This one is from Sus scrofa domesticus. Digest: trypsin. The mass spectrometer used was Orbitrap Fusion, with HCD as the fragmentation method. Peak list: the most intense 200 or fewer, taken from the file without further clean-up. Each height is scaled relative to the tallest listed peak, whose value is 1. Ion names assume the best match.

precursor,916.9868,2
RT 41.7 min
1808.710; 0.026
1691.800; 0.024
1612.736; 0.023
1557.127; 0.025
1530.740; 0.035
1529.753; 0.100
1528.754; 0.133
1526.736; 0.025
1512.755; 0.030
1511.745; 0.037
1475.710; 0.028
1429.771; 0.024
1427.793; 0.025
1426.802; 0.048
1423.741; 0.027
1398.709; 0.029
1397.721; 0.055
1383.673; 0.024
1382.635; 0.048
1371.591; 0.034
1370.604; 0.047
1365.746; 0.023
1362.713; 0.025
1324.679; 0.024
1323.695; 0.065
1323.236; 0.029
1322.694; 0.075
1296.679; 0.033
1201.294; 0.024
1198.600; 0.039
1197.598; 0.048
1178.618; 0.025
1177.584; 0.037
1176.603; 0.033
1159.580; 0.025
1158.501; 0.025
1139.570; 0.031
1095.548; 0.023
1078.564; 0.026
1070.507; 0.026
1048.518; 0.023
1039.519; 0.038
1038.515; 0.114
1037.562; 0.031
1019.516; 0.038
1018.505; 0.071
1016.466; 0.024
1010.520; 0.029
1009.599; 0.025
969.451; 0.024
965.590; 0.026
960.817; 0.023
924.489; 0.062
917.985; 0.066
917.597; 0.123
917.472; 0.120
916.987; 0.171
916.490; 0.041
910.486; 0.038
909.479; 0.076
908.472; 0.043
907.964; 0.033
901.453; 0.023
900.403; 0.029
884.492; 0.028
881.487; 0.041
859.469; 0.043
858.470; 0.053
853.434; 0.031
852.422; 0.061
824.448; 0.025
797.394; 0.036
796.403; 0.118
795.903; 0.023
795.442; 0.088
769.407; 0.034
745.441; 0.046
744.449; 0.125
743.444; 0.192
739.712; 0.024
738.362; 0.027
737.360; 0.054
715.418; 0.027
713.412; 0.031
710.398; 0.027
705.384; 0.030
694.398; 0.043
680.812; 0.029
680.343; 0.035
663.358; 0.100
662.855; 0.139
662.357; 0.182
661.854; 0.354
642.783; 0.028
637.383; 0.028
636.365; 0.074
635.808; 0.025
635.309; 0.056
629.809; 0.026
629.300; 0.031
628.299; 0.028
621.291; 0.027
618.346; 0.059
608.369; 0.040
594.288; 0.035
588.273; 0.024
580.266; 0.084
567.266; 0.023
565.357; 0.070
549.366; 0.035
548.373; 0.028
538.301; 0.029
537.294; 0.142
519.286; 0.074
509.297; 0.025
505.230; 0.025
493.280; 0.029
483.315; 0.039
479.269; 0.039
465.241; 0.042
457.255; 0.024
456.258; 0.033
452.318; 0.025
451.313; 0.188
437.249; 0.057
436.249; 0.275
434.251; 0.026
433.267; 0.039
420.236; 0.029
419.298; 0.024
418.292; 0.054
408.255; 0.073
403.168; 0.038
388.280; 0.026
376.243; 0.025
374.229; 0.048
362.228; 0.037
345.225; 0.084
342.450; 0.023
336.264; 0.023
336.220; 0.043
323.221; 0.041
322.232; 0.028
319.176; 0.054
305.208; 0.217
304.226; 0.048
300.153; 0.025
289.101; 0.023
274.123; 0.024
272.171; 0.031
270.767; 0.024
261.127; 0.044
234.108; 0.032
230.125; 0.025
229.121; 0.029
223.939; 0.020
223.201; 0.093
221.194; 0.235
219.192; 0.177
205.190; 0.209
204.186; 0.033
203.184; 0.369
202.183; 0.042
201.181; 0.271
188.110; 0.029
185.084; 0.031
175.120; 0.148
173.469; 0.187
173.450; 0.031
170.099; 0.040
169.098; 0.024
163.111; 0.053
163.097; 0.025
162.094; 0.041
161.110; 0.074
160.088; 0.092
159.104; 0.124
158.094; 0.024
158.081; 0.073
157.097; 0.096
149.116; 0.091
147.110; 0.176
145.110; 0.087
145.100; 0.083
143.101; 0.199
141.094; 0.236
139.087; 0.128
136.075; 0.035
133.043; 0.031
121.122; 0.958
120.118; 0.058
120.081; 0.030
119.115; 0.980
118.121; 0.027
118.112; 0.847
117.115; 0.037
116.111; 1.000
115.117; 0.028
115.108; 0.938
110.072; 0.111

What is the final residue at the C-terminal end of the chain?
Lysine, i.e. K.

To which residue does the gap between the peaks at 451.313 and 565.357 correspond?
The observed gap, 114.044, agrees with the residue mass of asparagine (N), 114.043.

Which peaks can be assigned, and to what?
451.313 (y(1)), 565.357 (y(2)), 694.398 (y(3)), 795.442 (y(4)), 924.489 (y(5)), 1037.562 (y(6)), 519.286 (y(6)^2), 1197.598 (y(7)), 1296.679 (y(8)), 1397.721 (y(9)), 436.249 (b(1)), 537.294 (b(2)), 636.365 (b(3)), 796.403 (b(4)), 909.479 (b(5)), 1038.515 (b(6)), 1139.570 (b(7)), 1382.635 (b(9)), 618.346 (b(3)-H2O), 408.255 (a(1)), 509.297 (a(2)), 608.369 (a(3)), 881.487 (a(5)), 1010.520 (a(6)), 907.964 (prec-H2O^2), 908.472 (prec-NH3^2), 916.987 (prec^2), 133.043 (imm C(cam)), 305.208 (intact tag), 115.108 (reporter ion), 115.117 (reporter ion), 116.111 (reporter ion), 117.115 (reporter ion), 118.112 (reporter ion), 118.121 (reporter ion), 119.115 (reporter ion), 120.118 (reporter ion), 121.122 (reporter ion), 437.249 (b(1) 13C), 452.318 (y(1) 13C), 538.301 (b(2) 13C), 910.486 (b(5) 13C), 1039.519 (b(6) 13C), 1198.600 (y(7) 13C)

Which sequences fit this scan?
{"[+304.2054]-MTVC[+57.0215]LETENK[+304.2054]": 0.99}

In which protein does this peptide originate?
Biliverdin reductase A (BLVRA, A0A4X1UGZ2), residues 343 to 352 (not unique: other genes encoding it, 15).

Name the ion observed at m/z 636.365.
The peak at m/z 636.365 belongs to b(3), i.e. the first 3 residues (MTV), charge 1+.

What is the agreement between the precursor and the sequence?
Calc. m/z 916.9889, error -2.3 ppm.